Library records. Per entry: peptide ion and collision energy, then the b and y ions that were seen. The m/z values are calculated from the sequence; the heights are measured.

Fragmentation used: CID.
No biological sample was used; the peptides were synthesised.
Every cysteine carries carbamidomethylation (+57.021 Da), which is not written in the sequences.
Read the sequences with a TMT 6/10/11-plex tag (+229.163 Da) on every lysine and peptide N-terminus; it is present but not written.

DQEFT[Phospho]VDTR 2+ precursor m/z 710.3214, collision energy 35
276.167 [999] y2
1144.476 [589] b7
473.256 [260] b2
490.262 [180] y4
602.298 [150] b3
671.276 [140] y5
345.197 [130] b1
474.197 [90] y7++
538.226 [90] y8++
391.194 [70] y3
947.387 [70] y7
749.367 [60] b4
818.344 [60] y6
1029.449 [40] b6
930.381 [30] b5
1245.524 [20] b8
245.635 [10] y4++
1075.446 [10] y8

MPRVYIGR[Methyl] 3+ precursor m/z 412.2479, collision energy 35
307.686 [999] b3++
522.303 [829] y4
523.805 [819] b7++
359.240 [699] y3
361.211 [639] b1
621.372 [559] y5
437.767 [450] y7++
246.156 [370] y2
495.294 [180] b6++
189.135 [140] y1
438.752 [140] b5++
357.220 [90] b4++
261.655 [40] y4++
458.263 [40] b2
311.190 [20] y5++
180.124 [10] y3++

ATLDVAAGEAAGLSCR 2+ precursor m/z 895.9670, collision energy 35
630.366 [999] b4
1161.568 [839] y12
1062.500 [430] y11
800.472 [320] b6
734.361 [300] y7
871.509 [270] b7
729.434 [260] b5
991.463 [240] y10
1276.595 [240] y13
920.425 [230] y9
1057.573 [230] b9
1199.647 [140] b11
1128.610 [130] b10
402.255 [120] b2
301.207 [110] b1
1490.727 [110] y15
863.404 [100] y8
663.324 [90] y6
515.339 [80] b3
592.287 [60] y5
928.530 [60] b8
1256.668 [50] b12
1369.752 [50] b13
1616.815 [50] b15
1389.679 [40] y14
335.150 [30] y2
422.182 [30] y3
460.716 [30] y9++
1456.785 [20] b14